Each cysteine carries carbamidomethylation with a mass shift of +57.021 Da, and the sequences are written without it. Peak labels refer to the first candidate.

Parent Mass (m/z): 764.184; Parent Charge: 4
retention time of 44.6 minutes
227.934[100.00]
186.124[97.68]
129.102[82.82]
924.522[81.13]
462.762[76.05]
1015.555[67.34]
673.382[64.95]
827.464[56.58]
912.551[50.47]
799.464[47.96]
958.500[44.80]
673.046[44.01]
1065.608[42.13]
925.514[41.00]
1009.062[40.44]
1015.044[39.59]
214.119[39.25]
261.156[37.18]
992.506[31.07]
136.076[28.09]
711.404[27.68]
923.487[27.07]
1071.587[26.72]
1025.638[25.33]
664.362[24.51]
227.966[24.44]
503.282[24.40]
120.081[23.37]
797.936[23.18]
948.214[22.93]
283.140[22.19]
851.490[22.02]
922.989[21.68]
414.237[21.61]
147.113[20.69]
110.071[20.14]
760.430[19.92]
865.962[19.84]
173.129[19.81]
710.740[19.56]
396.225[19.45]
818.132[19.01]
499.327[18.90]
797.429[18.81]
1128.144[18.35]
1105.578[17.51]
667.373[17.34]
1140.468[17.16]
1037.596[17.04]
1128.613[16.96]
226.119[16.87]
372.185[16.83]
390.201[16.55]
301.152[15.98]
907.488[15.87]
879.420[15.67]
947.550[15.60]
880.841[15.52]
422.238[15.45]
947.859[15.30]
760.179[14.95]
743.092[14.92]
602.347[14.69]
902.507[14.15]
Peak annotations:
y1 +K 147.113
y2 +N 261.156
y3 +E 390.201
y4 +L 503.282
y5 +V 602.347
y6 +A 673.382
y8 +PG 827.464
y9 +P 924.522
y9^2 462.762
y10 +I 1037.596
y13^2 +RID 711.404
y15^2 +GD 797.429
y16^2 +H 865.962
y17^2 +N 922.989
y18^2 +A 958.500
y19^2 +I 1015.044
y20^2 +I 1071.587
y21^2 +I 1128.144
y25^3 880.841
y27^3 +SL 947.550
b2 +NV 214.119
b3 +S 301.152
b4 +L 414.237
b8 799.464
b9 +I 912.551
b10 +I 1025.638
b19^2 1009.062
b19^3 673.046
b20^2 +I 1065.608
b20^3 710.740
b21^3 +P 743.092
b24^3 +PGA 818.132
y1-18 129.102
y3-18 372.185
y9-17 907.488
b3-18 283.140
b4-18 396.225
a2 186.124
int PGA 226.119
int PPGAV 422.238
imm. H 110.071
y15^2 isotope 797.936
y17^2 isotope 923.487
Peptide: NVSLKGTVIIIANHGDRIDIPPGAVLENK, confident
Molecular formula: C135H229N39O41
Share of listed intensity explained: 71%
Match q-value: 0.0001

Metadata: The study covers Mus musculus and Heterocephalus glaber. Conditions of this sample: extract: in-gel tryptic digest. The proteins had been digested by trypsin. Acquired on Orbitrap Exploris 480 with HCD.